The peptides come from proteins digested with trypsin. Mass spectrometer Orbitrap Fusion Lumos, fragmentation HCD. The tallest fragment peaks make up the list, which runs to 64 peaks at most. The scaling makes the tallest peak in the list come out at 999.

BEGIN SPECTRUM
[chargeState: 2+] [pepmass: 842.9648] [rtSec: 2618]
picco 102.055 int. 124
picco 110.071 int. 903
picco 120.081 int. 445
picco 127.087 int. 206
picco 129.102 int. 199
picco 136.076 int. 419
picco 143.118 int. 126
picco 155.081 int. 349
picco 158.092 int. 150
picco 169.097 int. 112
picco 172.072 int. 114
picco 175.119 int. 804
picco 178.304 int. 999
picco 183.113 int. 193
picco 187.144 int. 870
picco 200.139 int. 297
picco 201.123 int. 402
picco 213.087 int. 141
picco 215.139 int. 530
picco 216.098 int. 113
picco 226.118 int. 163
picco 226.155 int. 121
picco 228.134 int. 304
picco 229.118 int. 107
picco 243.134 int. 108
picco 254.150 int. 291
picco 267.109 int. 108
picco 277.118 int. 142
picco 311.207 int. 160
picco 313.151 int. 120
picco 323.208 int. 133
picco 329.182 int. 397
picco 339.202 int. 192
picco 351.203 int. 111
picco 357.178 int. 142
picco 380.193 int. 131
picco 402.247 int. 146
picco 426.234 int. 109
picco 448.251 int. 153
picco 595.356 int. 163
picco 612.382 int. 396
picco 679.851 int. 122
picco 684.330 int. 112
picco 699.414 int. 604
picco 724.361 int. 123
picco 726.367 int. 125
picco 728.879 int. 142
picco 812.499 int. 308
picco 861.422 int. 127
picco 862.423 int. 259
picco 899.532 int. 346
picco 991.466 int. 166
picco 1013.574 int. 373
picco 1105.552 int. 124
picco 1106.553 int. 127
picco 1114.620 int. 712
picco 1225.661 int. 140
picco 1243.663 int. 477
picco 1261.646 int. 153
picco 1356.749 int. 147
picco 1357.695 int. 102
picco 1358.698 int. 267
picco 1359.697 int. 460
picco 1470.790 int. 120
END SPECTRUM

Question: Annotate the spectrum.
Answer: y1 (175.119); y6 (612.382); y7 (699.414); y8 (812.499); y9 (899.532); y10 (1013.574); y11 (1114.620); y12 (1243.663); y13 (1356.749); y14 (1470.790); b2 (215.139); b3 (329.182); y1-NH3 (158.092); y6-NH3 (595.356); y12-H2O (1225.661); a2 (187.144); internal-PAG (226.118); internal-SPAG (313.151); internal-PAGI (339.202); internal-NLE (357.178); imm. E (102.055)

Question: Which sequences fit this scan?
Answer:
#1 TLNLETNSISPAGIVR (99%)

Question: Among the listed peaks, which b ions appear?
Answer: b2 and b3.